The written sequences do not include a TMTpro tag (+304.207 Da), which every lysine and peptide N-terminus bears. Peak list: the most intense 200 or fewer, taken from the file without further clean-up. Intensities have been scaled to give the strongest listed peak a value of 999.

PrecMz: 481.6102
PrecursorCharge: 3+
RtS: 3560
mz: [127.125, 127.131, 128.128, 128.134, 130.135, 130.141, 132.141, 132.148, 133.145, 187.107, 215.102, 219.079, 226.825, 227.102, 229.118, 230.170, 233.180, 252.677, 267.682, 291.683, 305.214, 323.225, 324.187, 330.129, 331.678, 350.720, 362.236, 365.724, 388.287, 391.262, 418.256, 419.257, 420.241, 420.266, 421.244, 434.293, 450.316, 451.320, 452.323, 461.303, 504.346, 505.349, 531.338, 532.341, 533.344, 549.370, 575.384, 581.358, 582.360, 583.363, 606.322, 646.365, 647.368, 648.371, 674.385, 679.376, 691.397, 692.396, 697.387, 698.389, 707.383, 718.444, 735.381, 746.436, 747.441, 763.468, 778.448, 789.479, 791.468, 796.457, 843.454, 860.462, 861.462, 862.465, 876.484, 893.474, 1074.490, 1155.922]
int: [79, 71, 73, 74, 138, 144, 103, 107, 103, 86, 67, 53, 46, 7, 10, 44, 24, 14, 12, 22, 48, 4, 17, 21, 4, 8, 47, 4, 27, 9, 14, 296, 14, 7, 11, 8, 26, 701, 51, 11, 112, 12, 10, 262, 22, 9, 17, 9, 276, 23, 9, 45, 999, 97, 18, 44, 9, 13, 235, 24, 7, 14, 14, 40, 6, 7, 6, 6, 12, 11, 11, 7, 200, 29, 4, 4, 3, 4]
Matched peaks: 647.368 b4; 451.320 y1; 419.257 b2; 582.360 y2; 532.341 b3; 697.387 y3; 861.462 b6; 130.141 tag reporter; 130.135 tag reporter; 504.346 a3; 132.148 tag reporter; 132.141 tag reporter; 133.145 tag reporter; 648.371 b4 M+1; 187.107 int. DV-CO; 127.125 tag reporter; 128.134 tag reporter; 128.128 tag reporter; 127.131 tag reporter; 215.102 int. DV; 452.323 y1 M+1; 305.214 cleaved tag; 362.236 b1; 679.376 y3-H2O; 746.436 b5; 862.465 b6 M+1; 698.389 y3 M+1; 583.363 y2 M+1; 533.344 b3 M+1; 291.683 y2++; 330.129 int. DVD; 718.444 a5; 505.349 a3 M+1; 796.457 y4; 843.454 b6-H2O; 229.118 int. ID; 391.262 a2; 434.293 y1-NH3; 778.448 y4-H2O; 747.441 b5 M+1; 893.474 y5-H2O
Leading candidate: GGIDVDMK
Certainty: 99%
Chemical formula: C50[13C]14H109N11[15N]4O19S | Mass error: -0.6 ppm | Bond coverage: 7 of 7 | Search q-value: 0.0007 | Protein: Dihydrolipoyl dehydrogenase (pdhD, Q6MPR7) | Protein's organism: Bdellovibrio bacteriovorus | Precursor neutral mass: 1441.809 Da | Residues the ladder does not order: none

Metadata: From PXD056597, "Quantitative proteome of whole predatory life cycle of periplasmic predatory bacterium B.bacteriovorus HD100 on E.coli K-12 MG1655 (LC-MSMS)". Sampled organism(s): Bdellovibrio bacteriovorus HD100. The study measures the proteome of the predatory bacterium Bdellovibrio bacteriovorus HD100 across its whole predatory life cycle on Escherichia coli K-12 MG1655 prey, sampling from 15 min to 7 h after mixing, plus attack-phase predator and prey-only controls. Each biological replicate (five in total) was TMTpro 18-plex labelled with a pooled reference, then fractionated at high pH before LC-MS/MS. Sample conditions: strain: HD100 and K-12 MG1655; material: cell pellet; genotype: wild type; medium: Ca/HEPES buffer. Digestion of the proteins employed trypsin. The mass spectrometer was Orbitrap Fusion Lumos.